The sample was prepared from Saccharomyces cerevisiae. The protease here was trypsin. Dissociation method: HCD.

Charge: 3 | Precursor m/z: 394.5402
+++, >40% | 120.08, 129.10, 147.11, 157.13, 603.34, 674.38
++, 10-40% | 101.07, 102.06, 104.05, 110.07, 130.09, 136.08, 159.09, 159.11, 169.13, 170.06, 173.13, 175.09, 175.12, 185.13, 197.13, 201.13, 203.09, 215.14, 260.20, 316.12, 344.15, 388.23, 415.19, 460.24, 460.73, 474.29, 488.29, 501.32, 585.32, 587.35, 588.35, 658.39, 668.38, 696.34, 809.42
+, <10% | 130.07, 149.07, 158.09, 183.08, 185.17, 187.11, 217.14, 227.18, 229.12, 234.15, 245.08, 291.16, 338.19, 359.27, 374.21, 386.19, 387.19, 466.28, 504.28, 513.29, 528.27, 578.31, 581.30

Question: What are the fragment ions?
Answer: imm(Q) = 101.07, imm(M) = 104.05, imm(Y) = 136.08, y1-NH3 = 158.09, y1 = 175.12, a2 = 217.14, y4++ = 291.16, y2 = 338.19, y7-H2O++ = 460.24, y7-NH3++ = 460.73, y3 = 466.28, y4 = 581.30, y5 = 696.34, y6 = 809.42

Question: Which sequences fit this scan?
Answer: LMQIDDKYR (prob. 0.99)

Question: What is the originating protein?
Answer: rRNA methyltransferase 2, mitochondrial (MRM2, P53123), residues 57 to 65.

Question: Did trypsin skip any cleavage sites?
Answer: 1 missed: after K7.